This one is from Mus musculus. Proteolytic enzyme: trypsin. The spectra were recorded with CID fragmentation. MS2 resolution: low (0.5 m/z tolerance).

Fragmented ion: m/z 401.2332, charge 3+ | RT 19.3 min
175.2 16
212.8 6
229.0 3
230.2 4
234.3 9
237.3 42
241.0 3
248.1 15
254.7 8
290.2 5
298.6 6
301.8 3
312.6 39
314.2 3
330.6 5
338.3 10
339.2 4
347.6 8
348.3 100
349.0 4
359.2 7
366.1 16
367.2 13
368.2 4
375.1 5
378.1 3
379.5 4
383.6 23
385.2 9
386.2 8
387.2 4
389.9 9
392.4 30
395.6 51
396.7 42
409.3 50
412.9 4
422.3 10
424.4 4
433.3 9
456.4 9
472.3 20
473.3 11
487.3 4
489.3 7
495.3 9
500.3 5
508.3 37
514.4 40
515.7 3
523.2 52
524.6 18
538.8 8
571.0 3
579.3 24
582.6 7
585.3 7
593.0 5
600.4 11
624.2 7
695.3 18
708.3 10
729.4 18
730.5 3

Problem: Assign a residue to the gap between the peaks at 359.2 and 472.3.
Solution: The two peaks differ by 113.1; this matches leucine or isoleucine (L/I), residue mass 113.1.

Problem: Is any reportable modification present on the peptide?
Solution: Yes. Mods: a TMT 6/10/11-plex tag on the N-terminus.

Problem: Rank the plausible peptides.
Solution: (+229.16)-ELQEAARR [0.98]

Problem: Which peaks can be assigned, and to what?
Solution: 395.6 -> p-H2O^3, 237.3 -> y4^2, 514.4 -> b7^2, 472.3 -> b2, 729.4 -> b4, 366.1 -> y6^2, 175.2 -> y1, 600.4 -> b3, 422.3 -> y7^2, 385.2 -> y3-NH3, 359.2 -> b1, 301.8 -> y5^2, 314.2 -> y2-NH3

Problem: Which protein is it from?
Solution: Drebrin-like protein (Dbnl, Q62418), residues 213 to 220.